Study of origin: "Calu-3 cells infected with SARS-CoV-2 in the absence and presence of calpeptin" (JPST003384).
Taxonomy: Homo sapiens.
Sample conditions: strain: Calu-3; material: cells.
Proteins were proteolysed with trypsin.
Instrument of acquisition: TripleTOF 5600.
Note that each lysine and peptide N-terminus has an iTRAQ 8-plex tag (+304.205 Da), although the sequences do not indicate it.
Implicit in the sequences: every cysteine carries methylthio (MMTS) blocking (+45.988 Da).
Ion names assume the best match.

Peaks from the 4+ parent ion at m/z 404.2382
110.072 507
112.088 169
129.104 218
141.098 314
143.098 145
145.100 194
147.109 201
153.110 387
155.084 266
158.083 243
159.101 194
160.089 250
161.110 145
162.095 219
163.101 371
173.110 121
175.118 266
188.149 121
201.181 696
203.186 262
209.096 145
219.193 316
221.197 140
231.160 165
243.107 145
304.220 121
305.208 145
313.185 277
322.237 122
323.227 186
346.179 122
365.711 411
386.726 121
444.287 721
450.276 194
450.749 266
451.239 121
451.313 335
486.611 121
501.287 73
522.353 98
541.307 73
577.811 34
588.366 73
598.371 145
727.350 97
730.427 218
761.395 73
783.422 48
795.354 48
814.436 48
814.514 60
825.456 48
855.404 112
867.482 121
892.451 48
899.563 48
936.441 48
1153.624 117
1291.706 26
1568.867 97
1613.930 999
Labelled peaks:
imm. H: 110.072
b1++: 231.160
b4++: 365.711
y1: 451.313
y2: 522.353
b5: 867.482
y8: 1153.624
p: 1613.930
Leading candidate: RGPDHQPAK
Match probability: 0.98
Other contenders: none close
PTMs: only the fixed ones | Calculated mass: 1612.9259 Da | Precursor error: -1.4 ppm | Share of listed intensity explained: 23% | Bonds covered: 5 of 8 | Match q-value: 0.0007